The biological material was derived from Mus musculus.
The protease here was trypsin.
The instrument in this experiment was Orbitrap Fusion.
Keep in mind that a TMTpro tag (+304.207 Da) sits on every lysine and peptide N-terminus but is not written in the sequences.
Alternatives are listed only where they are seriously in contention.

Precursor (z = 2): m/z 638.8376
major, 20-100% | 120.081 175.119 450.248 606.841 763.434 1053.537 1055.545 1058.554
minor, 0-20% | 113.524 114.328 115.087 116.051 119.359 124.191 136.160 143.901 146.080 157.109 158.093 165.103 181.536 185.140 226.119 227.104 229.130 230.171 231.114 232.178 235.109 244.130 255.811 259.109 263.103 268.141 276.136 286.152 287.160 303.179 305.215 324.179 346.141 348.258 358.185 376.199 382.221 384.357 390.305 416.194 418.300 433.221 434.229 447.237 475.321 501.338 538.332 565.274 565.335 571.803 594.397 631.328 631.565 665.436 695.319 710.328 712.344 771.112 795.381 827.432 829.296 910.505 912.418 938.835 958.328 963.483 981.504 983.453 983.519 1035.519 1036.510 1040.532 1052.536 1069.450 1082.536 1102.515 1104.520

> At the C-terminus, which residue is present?
Arginine (R).

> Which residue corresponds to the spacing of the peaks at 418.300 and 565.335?
A residue mass of 147.035, that of methionine (M) with oxidation, matches the observed gap of 147.035.

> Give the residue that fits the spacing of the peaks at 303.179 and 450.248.
A residue mass of 147.068, that of phenylalanine (F), matches the observed gap of 147.069.

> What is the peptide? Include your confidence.
LM[Oxidation]FDFQR [99%]

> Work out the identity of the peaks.
120.081 [imm(F)] | 157.109 [y1-H2O] | 158.093 [y1-NH3] | 175.119 [y1] | 286.152 [y2-NH3] | 303.179 [y2] | 305.215 [tag ion] | 390.305 [a1] | 418.300 [b1] | 433.221 [y3-NH3] | 450.248 [y3] | 501.338 [b2-CH4SO] | 565.274 [y4] | 565.335 [b2] | 606.841 [p-CH4SO²⁺] | 695.319 [y5-NH3] | 712.344 [y5] | 763.434 [b4-CH4SO] | 795.381 [y6-CH4SO] | 827.432 [b4] | 910.505 [b5-CH4SO]

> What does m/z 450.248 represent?
m/z 450.248 is identified as y3, representing the last 3 residues (FQR), charge 1+.

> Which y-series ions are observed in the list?
y1, y2, y3, y4 and y5.

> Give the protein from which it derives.
Prickle-like protein 2 (Prickle2, Q80Y24), residues 16 to 22.

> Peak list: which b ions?
b1, b2 and b4.